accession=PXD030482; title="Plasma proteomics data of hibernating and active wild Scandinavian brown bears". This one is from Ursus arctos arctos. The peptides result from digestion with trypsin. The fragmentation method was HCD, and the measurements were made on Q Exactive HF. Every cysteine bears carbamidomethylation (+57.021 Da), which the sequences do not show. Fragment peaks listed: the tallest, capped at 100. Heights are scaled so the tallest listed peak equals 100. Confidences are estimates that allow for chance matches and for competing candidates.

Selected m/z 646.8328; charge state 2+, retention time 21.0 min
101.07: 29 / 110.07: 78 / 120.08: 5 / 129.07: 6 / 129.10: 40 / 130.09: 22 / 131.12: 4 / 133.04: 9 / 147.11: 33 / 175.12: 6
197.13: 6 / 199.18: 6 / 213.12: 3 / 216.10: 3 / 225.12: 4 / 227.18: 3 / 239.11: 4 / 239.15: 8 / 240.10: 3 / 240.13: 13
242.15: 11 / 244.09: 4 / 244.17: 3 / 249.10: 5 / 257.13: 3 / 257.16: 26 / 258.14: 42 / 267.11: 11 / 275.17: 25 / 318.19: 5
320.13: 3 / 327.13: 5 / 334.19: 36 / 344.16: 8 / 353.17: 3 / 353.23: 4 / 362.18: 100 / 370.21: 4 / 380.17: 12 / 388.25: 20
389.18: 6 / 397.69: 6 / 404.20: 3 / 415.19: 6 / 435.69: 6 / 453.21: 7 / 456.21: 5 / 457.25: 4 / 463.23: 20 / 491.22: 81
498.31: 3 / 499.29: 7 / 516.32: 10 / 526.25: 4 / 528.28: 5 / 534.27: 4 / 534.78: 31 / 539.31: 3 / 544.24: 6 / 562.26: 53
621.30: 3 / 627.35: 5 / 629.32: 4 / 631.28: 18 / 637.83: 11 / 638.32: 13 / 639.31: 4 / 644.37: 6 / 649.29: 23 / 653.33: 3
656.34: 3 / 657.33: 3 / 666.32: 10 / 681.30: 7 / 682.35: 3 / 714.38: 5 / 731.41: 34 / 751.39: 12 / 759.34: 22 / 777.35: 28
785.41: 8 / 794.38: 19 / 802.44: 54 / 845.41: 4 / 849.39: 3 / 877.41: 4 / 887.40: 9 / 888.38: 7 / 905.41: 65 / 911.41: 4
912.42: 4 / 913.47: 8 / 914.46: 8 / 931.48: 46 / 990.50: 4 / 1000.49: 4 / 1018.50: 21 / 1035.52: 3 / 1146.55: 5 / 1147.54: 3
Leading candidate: [Gln->pyro-Glu]-QLHEASQQLQK, probability 99%
Modifications: cyclisation to pyroglutamate on the N-terminus | Formula: C55H89N17O19 | Calculated monoisotopic mass: 1291.6521 Da | Mass error: -0.8 ppm | Bonds covered: 9 of 10 | Observed mass: 1291.651 Da | Residues the ladder does not order: Q1-L2
Fragment matches: 101.07: imm(Q), 110.07: imm(H), 129.10: y1-H2O, 130.09: y1-NH3, 147.11: y1, 197.13: a2, 216.10: internal-SQ, 225.12: b2, 239.11: internal-HE-CO, 242.15: internal-QL, 249.10: internal-HE-H2O, 257.13: internal-QQ, 257.16: y2-H2O, 258.14: y2-NH3, 267.11: internal-HE, 275.17: y2, 334.19: a3, 344.16: internal-SQQ, 362.18: b3, 370.21: internal-QQL, 380.17: b7-H2O++, 388.25: y3, 389.18: b7++, 415.19: internal-ASQQ, 453.21: b8++, 457.25: y8-H2O++, 463.23: a4, 491.22: b4, 499.29: y4-NH3, 516.32: y4, 534.27: a5, 534.78: y9++, 562.26: b5, 621.30: a6, 627.35: y5-NH3, 631.28: b6-H2O, 637.83: precursor-H2O++, 638.32: precursor-NH3++, 644.37: y5, 649.29: b6, 714.38: y6-NH3, 731.41: y6, 759.34: b7-H2O, 777.35: b7, 785.41: y7-NH3, 802.44: y7, 887.40: b8-H2O, 888.38: b8-NH3, 905.41: b8, 913.47: y8-H2O, 914.46: y8-NH3, 931.48: y8, 990.50: a9, 1000.49: b9-H2O, 1018.50: b9, 1146.55: b10